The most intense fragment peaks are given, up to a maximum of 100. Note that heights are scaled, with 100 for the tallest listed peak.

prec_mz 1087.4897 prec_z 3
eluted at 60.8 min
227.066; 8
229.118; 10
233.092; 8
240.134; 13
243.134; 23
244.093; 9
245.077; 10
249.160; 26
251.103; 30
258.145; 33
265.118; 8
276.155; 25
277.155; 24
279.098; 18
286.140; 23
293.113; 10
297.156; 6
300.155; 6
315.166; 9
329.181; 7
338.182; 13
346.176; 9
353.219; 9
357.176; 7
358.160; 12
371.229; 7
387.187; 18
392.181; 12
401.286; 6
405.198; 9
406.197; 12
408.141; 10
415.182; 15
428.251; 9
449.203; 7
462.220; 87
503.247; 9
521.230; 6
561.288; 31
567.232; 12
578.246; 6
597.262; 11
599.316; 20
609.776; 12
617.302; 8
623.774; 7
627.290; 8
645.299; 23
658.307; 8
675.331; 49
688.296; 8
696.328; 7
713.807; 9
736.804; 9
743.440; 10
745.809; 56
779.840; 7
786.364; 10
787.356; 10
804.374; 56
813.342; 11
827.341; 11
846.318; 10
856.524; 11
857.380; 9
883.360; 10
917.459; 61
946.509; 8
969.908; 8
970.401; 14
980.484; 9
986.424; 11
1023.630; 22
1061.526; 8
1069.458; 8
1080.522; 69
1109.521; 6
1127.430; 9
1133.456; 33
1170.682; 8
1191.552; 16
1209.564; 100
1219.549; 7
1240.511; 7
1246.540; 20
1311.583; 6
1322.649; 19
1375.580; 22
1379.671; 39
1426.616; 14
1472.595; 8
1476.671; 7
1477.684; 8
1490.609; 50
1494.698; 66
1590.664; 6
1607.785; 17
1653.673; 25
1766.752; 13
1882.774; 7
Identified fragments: y2 at 276.155, y3 at 405.198, y4 at 462.220, y5 at 561.288, y6 at 675.331, y7 at 804.374, y8 at 917.459, y9 at 1080.522, y10 at 1209.564, y11 at 1322.649, y12 at 1379.671, y13 at 1494.698, y14 at 1607.785, b2 at 251.103, b6 at 645.299, b8 at 857.380, b9 at 986.424, b10 at 1133.456, b10^2 at 567.232, b11 at 1246.540, b11^2 at 623.774, b12 at 1375.580, b12^2 at 688.296, b13 at 1490.609, b13^2 at 745.809, b14 at 1653.673, b14^2 at 827.341, b15 at 1766.752, b17^2 at 969.908, y2-H2O at 258.145, y3-H2O at 387.187, y6-NH3 at 658.307, y7-H2O at 786.364, y10-H2O at 1191.552, b2-H2O at 233.092, b3-H2O at 346.176, b6-H2O at 627.290, b10-CH4SO at 1069.458, b12-CH4SO at 1311.583, b13-CH4SO at 1426.616, b13-H2O at 1472.595, b13-H2O^2 at 736.804, a6 at 617.302, internal DE-H2O at 227.066, internal LN[Deamidated] at 229.118, internal IE at 243.134, internal EN at 244.093, internal DE at 245.077, internal YL-CO at 249.160, internal EY-CO at 265.118, internal YL at 277.155, internal DY at 279.098, internal LN[Deamidated]G at 286.140, internal EY at 293.113, internal GIE at 300.155, internal LEN at 357.176, internal IED at 358.160, internal DYL at 392.181, internal IEY at 406.197, internal EDY at 408.141, internal N[Deamidated]GIE at 415.182, internal YLN[Deamidated]G at 449.203, b17^2 isotope at 970.401
Top candidate: YSLGSHPDEM[Oxidation]IEDYLN[Deamidated]GIEYLENVGEEK [99%]
PTMs: oxidation on M10 and deamidation on N16 | Monoisotopic mass: 3259.4391 Da | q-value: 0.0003 | Precursor neutral mass: 3259.447 Da | Residues whose order the peaks leave open: Y1-S2, L3-H6, P7-D8, E27-K28

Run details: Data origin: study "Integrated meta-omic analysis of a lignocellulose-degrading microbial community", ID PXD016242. Recorded for this sample: organism: SEM1b microbial consortium (Ruminiclostridium thermocellum, Coprothermobacter proteolyticus, Methanothermobacter thermautotrophicus and others); material: cells from culture; medium: spruce cellulose medium; time: 23 h. The digest was prepared with trypsin. MS instrument: Q Exactive | fragmentation: HCD.